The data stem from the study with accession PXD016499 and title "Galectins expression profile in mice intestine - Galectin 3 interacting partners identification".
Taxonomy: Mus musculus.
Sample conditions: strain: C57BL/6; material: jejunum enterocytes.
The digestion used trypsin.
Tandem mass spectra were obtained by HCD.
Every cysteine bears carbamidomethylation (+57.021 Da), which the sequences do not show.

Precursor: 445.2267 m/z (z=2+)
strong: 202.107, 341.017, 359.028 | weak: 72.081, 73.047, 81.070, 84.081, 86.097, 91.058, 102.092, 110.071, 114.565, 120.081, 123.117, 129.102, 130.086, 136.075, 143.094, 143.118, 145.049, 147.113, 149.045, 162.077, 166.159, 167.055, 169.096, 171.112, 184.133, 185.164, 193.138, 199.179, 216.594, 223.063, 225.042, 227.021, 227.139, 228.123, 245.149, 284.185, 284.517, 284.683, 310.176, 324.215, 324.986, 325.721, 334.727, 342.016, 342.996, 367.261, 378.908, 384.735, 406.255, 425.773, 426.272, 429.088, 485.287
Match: VADFFYK
Conf.: fairly confident
Next best: none found
Explained intensity: 7% | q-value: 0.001 | Measured neutral mass: 888.439 Da
Fragment assignments: 72.081 is immonium V, 84.081 is immonium K-NH3, 120.081 is immonium F, 129.102 is y1-H2O+, 130.086 is y1-NH3+, 136.075 is immonium Y, 143.118 is a2+, 147.113 is y1+, 171.112 is b2+, 310.176 is y2+